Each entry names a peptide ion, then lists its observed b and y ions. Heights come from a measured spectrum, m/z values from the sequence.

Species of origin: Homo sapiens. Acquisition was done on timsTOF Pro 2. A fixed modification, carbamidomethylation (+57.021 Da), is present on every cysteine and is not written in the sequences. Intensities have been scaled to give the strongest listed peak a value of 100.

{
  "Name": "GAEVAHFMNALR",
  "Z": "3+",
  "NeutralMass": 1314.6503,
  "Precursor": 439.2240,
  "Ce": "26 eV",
  "masses": [288.203,359.240,444.729,473.283,480.248,529.782,594.303,604.324,629.822,712.341,751.392,888.451,959.488],
  "heights": [22,31,100,28,18,24,10,31,16,17,73,12,16],
  "ion": ["y2","y3","y7^2+","y4","y8^2+","y9^2+","y10^2+","y5","y11^2+","b7","y6","y7","y8"]
}

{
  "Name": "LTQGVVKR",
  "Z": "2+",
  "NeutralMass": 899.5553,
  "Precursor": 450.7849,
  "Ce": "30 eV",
  "masses": [303.214,400.219,402.282,501.351,558.372,686.431,787.478],
  "heights": [89,76,100,45,90,46,58],
  "ion": ["y2","b4","y3","y4","y5","y6","y7"]
}

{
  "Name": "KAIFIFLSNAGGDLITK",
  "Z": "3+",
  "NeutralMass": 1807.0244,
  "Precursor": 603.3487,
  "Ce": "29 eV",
  "masses": [313.223,460.292,474.329,517.805,573.376,589.356,646.377,703.398,720.444,774.436,833.528,888.479],
  "heights": [40,18,18,98,39,40,84,100,77,63,72,39],
  "ion": ["b3","b4","y4","b9^2+","b5","y5","y6","y7","b6","y8","b7","y9"]
}

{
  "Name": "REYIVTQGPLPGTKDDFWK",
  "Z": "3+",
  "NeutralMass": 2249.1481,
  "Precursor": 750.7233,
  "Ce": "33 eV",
  "masses": [286.151,331.187,445.740,474.251,480.261,522.777,547.269,562.298,579.319,595.287,652.338,661.367,680.848,744.878,762.414,828.441,838.409,844.936,890.473,947.495,996.479,1093.531,1157.631,1206.615,1303.668,1360.690,1412.753],
  "heights": [33,39,22,100,41,26,36,8,39,50,72,8,17,60,33,41,18,67,33,46,16,46,48,51,20,28,19],
  "ion": ["b2","b5^2+","b7^2+","b8^2+","y3","b9^2+","y9^2+","b4","b10^2+","y4","y11^2+","b5","y12^2+","y13^2+","b6","b15^2+","y6","y15^2+","b7","b8","y8","y9","b10","y10","y11","y12","b13"]
}

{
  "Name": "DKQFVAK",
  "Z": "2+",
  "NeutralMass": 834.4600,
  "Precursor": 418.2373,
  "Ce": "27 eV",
  "masses": [218.150,244.129,317.218,372.188,464.287,519.256,592.345,618.325,720.440],
  "heights": [9,19,67,100,47,26,22,8,22],
  "ion": ["y2","b2","y3","b3","y4","b4","y5","b5","y6"]
}

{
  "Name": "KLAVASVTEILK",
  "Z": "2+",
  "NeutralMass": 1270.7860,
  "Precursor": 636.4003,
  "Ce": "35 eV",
  "masses": [242.186,260.197,313.223,373.281,412.292,483.329,502.324,570.361,603.371,669.429,702.440,770.477,789.472,860.509,899.520,959.577,1012.604,1030.614,1125.688,1143.698],
  "heights": [100,81,30,48,36,69,8,20,36,45,8,18,47,29,79,37,8,76,9,41],
  "ion": ["b2","y2","b3","y3","b4","b5","y4","b6","y5","b7","y6","b8","y7","y8","b9","y9","b10","y10","b11","y11"]
}

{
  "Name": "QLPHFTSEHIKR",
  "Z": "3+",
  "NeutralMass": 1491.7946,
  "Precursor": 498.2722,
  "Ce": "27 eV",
  "masses": [303.214,416.298,435.743,509.277,553.357,577.807,626.333,682.399,769.432,870.479,1017.548],
  "heights": [29,22,34,78,92,96,100,66,40,100,47],
  "ion": ["y2","y3","y7^2+","y8^2+","y4","y9^2+","y10^2+","y5","y6","y7","y8"]
}

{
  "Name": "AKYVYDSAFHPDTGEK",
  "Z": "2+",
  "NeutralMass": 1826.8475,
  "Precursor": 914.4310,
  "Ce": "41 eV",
  "masses": [363.203,434.225,462.271,549.251,625.334,646.304,740.361,783.363,827.393,898.430,930.432,1001.469,1088.501,1182.558,1203.528,1279.611,1366.591,1394.638,1465.659,1628.723],
  "heights": [78,91,100,72,35,95,31,36,82,89,58,31,64,47,65,15,51,14,32,32],
  "ion": ["b3","y4","b4","y5","b5","y6","b6","y7","b7","b8","y8","y9","y10","b10","y11","b11","y12","b12","y13","y14"]
}

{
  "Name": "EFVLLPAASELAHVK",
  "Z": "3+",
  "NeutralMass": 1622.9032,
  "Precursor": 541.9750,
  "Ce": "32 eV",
  "masses": [277.118,376.187,383.240,454.277,511.785,567.361,568.327,696.404,783.436,854.473,925.510,1022.563],
  "heights": [67,99,28,46,39,100,35,66,27,30,26,26],
  "ion": ["b2","b3","y3","y4","y10^2+","y5","y11^2+","y6","y7","y8","y9","y10"]
}

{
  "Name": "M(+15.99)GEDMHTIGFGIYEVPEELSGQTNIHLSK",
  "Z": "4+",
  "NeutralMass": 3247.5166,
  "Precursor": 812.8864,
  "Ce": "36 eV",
  "masses": [334.107,409.644,484.288,568.231,596.742,597.372,653.284,711.415,717.233,776.902,799.337,812.462,826.436,890.957,931.365,940.521,972.489,988.386,1084.575,1192.476,1305.560,1552.797,1597.666],
  "heights": [31,38,44,28,42,14,60,10,11,100,11,12,62,54,42,22,42,32,53,31,47,10,10],
  "ion": ["b3","b7^2+","y4","b10^2+","b11^2+","y5","b12^2+","y6","b6","y14^2+","b14^2+","y7","y15^2+","y16^2+","b8","y8","y17^2+","b9","y10","b11","b12","y14","b14"]
}